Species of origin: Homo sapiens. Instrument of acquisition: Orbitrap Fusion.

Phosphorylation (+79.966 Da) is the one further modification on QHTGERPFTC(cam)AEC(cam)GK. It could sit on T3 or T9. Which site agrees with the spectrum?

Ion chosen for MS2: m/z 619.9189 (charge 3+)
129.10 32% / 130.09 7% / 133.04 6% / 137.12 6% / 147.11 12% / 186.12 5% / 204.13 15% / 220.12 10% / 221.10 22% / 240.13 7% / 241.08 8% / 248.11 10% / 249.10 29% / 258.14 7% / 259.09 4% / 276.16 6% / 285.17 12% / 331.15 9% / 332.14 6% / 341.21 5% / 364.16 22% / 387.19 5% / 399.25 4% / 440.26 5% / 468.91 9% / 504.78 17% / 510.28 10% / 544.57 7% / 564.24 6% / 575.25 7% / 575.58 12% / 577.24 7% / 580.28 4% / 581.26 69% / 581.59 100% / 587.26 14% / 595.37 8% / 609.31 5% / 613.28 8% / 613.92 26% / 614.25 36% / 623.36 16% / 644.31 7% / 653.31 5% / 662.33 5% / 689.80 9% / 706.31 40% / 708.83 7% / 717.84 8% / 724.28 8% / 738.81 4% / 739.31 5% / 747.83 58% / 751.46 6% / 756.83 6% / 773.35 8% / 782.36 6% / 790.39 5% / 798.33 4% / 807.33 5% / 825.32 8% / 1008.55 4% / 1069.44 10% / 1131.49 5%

It sits on T3: QHT(ph)GERPFTC(cam)AEC(cam)GK. y12++ at 706.31, y7 at 825.32 and y9 at 1069.44 can be matched with the modification on T3, but not with it on T9.

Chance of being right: 99%
Annotation: {"129.10": "y1-H2O", "130.09": "y1-NH3", "133.04": "immonium C(cam)", "147.11": "y1", "186.12": "y2-H2O", "204.13": "y2", "248.11": "b2-H2O", "249.10": "b2-NH3", "364.16": "y3", "564.24": "y5", "577.24": "y14+++", "587.26": "precursor-H3PO4+++", "613.28": "y10++", "613.92": "precursor-H2O+++", "614.25": "precursor-NH3+++", "706.31": "y12++", "747.83": "y13-H3PO4++", "825.32": "y7", "1069.44": "y9"}